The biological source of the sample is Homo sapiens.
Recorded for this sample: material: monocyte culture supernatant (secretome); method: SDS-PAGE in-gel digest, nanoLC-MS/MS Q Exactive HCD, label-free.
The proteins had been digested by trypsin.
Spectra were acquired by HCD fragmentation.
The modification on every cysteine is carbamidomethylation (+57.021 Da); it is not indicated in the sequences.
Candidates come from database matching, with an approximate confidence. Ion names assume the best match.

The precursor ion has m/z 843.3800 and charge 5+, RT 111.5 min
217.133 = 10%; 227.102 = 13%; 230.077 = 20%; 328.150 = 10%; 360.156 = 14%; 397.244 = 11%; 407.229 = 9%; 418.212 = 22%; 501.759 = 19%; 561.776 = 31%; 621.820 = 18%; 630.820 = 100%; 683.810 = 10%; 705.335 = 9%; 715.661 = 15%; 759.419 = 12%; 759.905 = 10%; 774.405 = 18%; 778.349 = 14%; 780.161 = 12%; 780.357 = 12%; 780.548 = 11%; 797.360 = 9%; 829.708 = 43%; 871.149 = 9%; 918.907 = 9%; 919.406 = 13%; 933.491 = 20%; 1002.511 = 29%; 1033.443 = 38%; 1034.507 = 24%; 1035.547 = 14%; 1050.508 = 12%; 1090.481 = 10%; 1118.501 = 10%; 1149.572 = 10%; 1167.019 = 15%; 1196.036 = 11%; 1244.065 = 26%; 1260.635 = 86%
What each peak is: 230.08 b2+, 360.16 internal PFD, 561.78 y8++, 683.81 y10++, 778.35 y20+++, 797.36 y21+++, 829.71 y22+++, 918.91 y14++, 919.41 y14++ M+1, 1033.44 y17++, 1118.50 y19++, 1167.02 y20++, 1244.07 y22++
Matches:
- DNSPFDGPGGNLAHAFQPGPGIGGDAHFDEDERWTNNFR at M+1 (60%)
- something unlisted (40%)
Measured neutral mass: 4211.864 Da (M+1 peak)